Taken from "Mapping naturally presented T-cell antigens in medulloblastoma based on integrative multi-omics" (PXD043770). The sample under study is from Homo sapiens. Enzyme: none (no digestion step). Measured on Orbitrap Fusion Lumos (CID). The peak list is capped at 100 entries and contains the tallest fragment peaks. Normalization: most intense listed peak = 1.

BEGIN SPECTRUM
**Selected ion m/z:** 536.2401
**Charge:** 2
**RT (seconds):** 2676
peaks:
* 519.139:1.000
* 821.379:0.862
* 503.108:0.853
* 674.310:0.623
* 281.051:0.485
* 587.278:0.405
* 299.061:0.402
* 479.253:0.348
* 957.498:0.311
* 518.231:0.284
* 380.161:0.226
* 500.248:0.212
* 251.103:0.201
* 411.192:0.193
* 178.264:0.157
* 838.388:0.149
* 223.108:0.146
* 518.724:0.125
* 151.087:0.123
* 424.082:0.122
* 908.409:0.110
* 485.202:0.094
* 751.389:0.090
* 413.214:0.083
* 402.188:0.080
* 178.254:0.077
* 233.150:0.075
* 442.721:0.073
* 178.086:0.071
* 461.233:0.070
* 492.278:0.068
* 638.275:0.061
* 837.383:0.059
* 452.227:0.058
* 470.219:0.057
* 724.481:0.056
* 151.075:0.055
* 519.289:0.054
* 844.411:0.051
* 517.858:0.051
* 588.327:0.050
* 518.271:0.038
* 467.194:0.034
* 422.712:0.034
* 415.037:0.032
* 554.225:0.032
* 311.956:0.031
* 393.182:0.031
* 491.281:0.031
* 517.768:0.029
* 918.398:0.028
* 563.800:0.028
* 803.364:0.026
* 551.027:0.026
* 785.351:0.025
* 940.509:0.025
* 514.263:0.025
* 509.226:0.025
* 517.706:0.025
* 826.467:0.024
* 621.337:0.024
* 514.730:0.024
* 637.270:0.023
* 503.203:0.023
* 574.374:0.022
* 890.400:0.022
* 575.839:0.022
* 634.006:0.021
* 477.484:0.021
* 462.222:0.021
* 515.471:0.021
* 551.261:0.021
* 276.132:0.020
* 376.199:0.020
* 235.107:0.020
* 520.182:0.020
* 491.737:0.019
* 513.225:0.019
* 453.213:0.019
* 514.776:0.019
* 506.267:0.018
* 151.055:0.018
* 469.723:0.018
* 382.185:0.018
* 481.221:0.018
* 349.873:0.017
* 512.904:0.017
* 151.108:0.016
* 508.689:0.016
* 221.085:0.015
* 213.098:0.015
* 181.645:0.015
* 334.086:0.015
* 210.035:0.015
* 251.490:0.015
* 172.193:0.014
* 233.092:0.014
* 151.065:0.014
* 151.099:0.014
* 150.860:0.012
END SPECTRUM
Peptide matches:
1. YSFSSSSIGH 99%
Mods: none
Calculated mass: 1070.4669 Da
Precursor mass error: -1.2 ppm
Matched intensity: 34%
Backbone bonds with an ion: 7 of 9
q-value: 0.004
Protein: Desmoplakin (DSP, P15924)
Organism: Homo sapiens
Ions assigned: 213.10 is y2; 413.21 is y4; 500.25 is y5; 587.28 is y6; 674.31 is y7; 821.38 is y8; 411.19 is y8 2+; 908.41 is y9; 251.10 is b2; 485.20 is b4; 803.36 is y8-H2O; 402.19 is y8-H2O 2+; 890.40 is y9-H2O; 233.09 is b2-H2O; 380.16 is b3-H2O; 467.19 is b4-H2O; 554.23 is b5-H2O; 223.11 is a2